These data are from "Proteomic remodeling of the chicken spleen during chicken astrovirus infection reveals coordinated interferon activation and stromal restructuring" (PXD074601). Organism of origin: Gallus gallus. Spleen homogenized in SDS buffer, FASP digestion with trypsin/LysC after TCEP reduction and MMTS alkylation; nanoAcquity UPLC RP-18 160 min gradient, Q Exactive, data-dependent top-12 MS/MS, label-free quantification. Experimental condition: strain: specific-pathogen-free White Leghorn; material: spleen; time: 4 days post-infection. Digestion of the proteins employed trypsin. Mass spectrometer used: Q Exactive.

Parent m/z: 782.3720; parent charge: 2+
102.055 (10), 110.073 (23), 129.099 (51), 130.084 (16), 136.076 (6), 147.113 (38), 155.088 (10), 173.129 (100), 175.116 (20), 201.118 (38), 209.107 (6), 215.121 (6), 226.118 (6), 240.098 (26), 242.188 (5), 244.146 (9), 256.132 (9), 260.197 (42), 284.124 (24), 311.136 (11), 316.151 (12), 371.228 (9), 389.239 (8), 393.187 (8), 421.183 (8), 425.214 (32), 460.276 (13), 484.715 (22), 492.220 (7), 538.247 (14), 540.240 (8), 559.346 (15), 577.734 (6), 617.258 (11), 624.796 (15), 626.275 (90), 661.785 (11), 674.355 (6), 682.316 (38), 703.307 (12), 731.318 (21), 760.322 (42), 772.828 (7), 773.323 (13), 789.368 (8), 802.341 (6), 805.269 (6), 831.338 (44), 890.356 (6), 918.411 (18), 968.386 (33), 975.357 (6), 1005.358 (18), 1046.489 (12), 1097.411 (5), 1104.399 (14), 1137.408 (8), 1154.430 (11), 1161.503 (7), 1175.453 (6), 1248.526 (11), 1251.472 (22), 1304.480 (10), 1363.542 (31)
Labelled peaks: 147.11 -> y1 +K, 260.20 -> y2 +L, 389.24 -> y3 +E, 460.28 -> y4 +A, 559.35 -> y5 +V, 624.80 -> y11++, 682.32 -> y12++ +D, 316.15 -> b3 +TVD, 130.08 -> y1-NH3, 242.19 -> y2-H2O, 371.23 -> y3-H2O, 173.13 -> a2, 102.06 -> immonium E
Assignment: TVDSDKEDDVAELK (prob. 0.99)
Formula: C64H106N16O29 | Calculated monoisotopic mass: 1562.7312 Da | Error: -1.1 ppm | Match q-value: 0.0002 | Precursor neutral mass: 1562.729 Da